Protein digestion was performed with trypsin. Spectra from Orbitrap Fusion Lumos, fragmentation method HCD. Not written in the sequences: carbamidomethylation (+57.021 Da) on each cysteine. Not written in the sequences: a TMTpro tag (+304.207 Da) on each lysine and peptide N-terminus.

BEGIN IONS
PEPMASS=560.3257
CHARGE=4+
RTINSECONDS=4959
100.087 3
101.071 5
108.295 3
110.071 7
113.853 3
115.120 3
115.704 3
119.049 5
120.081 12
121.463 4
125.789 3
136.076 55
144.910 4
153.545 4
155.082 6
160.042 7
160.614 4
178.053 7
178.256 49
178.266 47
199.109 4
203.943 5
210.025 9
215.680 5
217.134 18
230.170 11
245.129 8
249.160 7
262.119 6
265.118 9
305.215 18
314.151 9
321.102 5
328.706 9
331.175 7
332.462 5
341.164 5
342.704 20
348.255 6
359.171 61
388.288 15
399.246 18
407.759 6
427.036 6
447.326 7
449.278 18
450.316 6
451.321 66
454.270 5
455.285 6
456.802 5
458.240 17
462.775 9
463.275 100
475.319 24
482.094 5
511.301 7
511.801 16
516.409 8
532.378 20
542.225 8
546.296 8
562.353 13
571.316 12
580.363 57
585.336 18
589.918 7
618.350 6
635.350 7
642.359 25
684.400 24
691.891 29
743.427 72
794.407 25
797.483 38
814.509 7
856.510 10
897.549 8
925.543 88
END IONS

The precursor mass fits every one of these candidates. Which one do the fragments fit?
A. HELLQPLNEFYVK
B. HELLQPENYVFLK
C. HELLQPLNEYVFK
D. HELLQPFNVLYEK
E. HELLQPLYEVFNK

D = HELLQPFNVLYEK.

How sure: very high, 99%
Peak assignments: b5++ 463.275; b5 925.543; y3 743.427; y1 451.321; int PFN 359.171; y2 580.363; immonium Y 136.076; b4 797.483; b9++ 691.891; b8++ 642.359; b3 684.400; b3++ 342.704; b7++ 585.336; int PF-CO 217.134; b4++ 399.246; whole tag 305.215; int PFNV 458.240; b6++ 511.801; y2-H2O 562.353; immonium F 120.081; b2 571.316; y4 856.510; int PF 245.129; a5 897.549; immonium H 110.071; int FN 262.119; b5-H2O++ 454.270; immonium Q 101.071